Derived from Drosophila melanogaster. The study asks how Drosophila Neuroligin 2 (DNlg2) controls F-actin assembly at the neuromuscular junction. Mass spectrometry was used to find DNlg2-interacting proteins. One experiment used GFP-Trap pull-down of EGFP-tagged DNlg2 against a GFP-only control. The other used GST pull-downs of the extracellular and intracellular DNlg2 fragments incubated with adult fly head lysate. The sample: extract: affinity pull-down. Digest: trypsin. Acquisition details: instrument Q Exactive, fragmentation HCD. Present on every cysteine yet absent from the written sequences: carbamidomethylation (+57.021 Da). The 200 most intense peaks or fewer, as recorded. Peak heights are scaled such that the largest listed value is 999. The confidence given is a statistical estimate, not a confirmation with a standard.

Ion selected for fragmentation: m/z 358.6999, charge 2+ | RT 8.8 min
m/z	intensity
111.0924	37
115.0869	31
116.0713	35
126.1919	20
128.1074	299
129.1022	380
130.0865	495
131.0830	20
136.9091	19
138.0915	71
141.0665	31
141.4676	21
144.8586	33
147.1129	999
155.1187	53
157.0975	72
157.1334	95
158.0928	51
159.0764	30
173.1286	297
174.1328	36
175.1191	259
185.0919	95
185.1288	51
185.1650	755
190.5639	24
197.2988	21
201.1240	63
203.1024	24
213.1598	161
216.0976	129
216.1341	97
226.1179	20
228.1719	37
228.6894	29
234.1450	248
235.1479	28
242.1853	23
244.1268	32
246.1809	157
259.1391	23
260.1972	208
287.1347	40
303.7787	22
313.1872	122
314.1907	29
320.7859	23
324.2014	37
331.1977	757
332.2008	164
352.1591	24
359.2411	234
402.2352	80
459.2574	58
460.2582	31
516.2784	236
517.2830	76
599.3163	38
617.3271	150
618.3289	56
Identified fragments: 147.1129 -> y1 +K, 234.1450 -> y2 +S, 331.1977 -> y3 +P, 402.2352 -> y4 +A, 459.2574 -> y5 +G, 516.2784 -> y6 +G, 617.3271 -> y7 +T, 201.1240 -> b2 +VT, 129.1022 -> y1-H2O, 130.0865 -> y1-NH3, 216.1341 -> y2-H2O, 313.1872 -> y3-H2O, 599.3163 -> y7-H2O, 173.1286 -> a2, 131.0830 -> internal-TG-CO, 141.0665 -> internal-TG-H2O, 157.0975 -> internal-PS-CO, 159.0764 -> internal-TG, 185.0919 -> internal-PS, 216.0976 -> internal-TGG, 226.1179 -> internal-GAP, 287.1347 -> internal-TGGA, 174.1328 -> a2 isotope, 235.1479 -> y2 isotope, 314.1907 -> y3-H2O isotope, 332.2008 -> y3 isotope, 460.2582 -> y5 isotope, 517.2830 -> y6 isotope, 618.3289 -> y7 isotope
Interpretation: VTGGAPSK
Chance of being right: 99%
Modifications: none
Elemental formula: C30H53N9O11
Calculated mass: 715.3865 Da
Bond coverage: 7 of 7
Organism: Drosophila melanogaster
Precursor neutral mass: 715.385 Da
Order taken from the database: none